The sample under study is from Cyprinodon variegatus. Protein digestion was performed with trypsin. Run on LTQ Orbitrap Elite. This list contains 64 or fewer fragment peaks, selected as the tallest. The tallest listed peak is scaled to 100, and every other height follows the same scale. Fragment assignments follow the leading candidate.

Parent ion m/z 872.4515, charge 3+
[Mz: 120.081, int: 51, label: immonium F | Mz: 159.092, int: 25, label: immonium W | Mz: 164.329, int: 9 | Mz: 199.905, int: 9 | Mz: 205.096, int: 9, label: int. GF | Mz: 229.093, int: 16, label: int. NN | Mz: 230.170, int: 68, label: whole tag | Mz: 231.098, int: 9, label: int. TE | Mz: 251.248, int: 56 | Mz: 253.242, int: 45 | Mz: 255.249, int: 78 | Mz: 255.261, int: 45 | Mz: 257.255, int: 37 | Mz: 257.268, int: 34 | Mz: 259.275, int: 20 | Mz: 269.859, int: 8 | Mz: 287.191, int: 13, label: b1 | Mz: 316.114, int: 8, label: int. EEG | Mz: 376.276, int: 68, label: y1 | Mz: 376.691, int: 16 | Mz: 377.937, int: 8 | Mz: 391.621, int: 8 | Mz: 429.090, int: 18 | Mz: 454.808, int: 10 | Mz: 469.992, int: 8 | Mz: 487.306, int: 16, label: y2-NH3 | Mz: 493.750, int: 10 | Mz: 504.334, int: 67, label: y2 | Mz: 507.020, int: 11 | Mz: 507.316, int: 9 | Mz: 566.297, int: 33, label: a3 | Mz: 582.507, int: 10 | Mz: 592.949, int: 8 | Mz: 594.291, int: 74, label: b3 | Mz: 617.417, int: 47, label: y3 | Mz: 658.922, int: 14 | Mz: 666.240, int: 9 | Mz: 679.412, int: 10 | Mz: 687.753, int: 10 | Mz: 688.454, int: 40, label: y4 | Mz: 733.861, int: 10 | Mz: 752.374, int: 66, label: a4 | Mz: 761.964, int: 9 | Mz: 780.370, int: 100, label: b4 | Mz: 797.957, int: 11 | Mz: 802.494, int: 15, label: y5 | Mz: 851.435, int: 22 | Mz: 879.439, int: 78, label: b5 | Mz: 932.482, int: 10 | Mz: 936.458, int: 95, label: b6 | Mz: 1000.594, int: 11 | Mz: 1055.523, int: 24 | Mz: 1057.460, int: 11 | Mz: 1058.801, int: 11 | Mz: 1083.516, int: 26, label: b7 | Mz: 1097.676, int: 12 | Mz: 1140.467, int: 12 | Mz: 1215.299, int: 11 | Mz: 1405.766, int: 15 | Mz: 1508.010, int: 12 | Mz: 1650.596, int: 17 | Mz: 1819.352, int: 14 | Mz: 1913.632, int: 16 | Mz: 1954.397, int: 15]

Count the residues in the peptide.
19 residues.

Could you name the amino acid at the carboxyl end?
It is lysine (K).

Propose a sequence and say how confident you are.
[+229.1629]-GFC[+57.0215]WVGFSTEEGLNNALQK[+229.1629] (prob. 0.99)